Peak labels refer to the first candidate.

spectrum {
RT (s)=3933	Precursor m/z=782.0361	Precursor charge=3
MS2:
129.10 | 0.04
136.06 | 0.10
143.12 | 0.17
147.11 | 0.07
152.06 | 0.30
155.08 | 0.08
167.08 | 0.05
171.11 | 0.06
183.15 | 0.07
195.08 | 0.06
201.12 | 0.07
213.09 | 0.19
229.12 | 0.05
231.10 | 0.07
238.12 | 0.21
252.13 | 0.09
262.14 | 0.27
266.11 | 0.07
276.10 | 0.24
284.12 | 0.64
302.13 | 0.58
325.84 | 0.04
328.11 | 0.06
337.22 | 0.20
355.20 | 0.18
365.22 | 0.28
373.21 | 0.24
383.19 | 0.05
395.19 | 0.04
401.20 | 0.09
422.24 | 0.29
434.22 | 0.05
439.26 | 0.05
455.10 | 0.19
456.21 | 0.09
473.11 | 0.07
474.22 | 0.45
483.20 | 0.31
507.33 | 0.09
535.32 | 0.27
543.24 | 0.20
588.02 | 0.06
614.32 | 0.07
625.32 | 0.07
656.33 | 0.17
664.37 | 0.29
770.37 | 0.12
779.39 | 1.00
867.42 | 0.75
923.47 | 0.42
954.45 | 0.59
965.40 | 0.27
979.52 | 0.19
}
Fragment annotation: 147.11 y1, 262.14 y2, 474.22 y4, 965.40 y8, 483.20 y8^2, 231.10 b2, 302.13 b3, 401.20 b4, 129.10 y1-H2O, 456.21 y4-H2O, 543.24 y5-H3PO4, 656.33 y6-H3PO4, 770.37 y7-H3PO4, 867.42 y8-H3PO4, 434.22 y8-H3PO4^2, 954.45 y9-H3PO4, 923.47 y18-H3PO4^2, 213.09 b2-H2O, 284.12 b3-H2O, 383.19 b4-H2O, 373.21 a4, 143.12 internal AV-CO, 155.08 internal PG, 171.11 internal AV, 201.12 internal IS, 229.12 internal DI, 252.13 internal PGP, 328.11 internal PDD, 365.22 internal PGPL, 422.24 internal PGPLG, 535.32 internal PGPLGI, 625.32 internal PLGIED
Peptide call: ETAVPGPLGIEDISPNLS[+79.9663]PDDK
Chance of being right: 0.99
Other candidates: none found
Modified residues: phosphorylation on S18
Elemental formula: C98H159N24O40P
Calculated mass: 2343.0883 Da
Mass error: -0.8 ppm
Source protein: TP53-binding protein 1 (TP53BP1, Q12888)
Residues: 1413-1434
Protein's organism: Homo sapiens
Observed mass: 2343.086 Da
Residues whose order the peaks leave open: E1-T2, P5-S14, P15-S18, P19-D20

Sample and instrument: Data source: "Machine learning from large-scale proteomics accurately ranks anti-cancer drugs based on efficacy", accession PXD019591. The biological material was derived from Homo sapiens. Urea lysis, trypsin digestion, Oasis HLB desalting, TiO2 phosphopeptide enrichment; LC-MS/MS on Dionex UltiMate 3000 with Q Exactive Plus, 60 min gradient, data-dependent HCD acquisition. Experimental condition: material: cancer cell line. The peptides come from proteins digested with trypsin. Instrument: Q Exactive Plus.